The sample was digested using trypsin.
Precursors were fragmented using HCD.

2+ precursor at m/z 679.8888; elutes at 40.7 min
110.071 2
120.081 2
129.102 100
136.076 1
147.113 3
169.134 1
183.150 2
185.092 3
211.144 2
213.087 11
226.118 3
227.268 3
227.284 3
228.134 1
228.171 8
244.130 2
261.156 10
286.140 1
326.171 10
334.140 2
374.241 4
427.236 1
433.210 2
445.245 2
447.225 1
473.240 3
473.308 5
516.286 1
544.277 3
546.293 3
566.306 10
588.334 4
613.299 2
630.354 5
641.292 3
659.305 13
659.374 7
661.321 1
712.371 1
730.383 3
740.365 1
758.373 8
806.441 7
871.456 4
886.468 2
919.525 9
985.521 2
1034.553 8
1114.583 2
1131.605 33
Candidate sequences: {"VKPDLFADVINK": "99%"}
PTMs: none; Elemental formula: C63H103N15O18; Monoisotopic mass: 1357.7606 Da; Precursor error: +1.8 ppm; Intensity explained: 80%; Bond coverage: 11 of 11; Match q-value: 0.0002; Neutral mass: 1357.763 Da; Termini: one end was not made by the enzyme; Residues the ladder does not order: none
What each peak is: 147.113 [y1+] | 261.156 [y2+] | 374.241 [y3+] | 473.308 [y4+] | 588.334 [y5+] | 659.374 [y6+] | 806.441 [y7+] | 919.525 [y8+] | 1034.553 [y9+] | 1131.605 [y10+] | 566.306 [y10++] | 630.354 [y11++] | 228.171 [b2+] | 886.468 [b8+] | 129.102 [y1-H2O+] | 244.130 [y2-NH3+] | 1114.583 [y10-NH3+] | 211.144 [b2-NH3+] | 286.140 [int. ADV] | 326.171 [int. PDL] | 334.140 [int. FAD] | 433.210 [int. FADV] | 447.225 [int. DLFA] | 473.240 [int. PDLF] | 544.277 [int. PDLFA] | 659.305 [int. PDLFAD] | 120.081 [F immonium]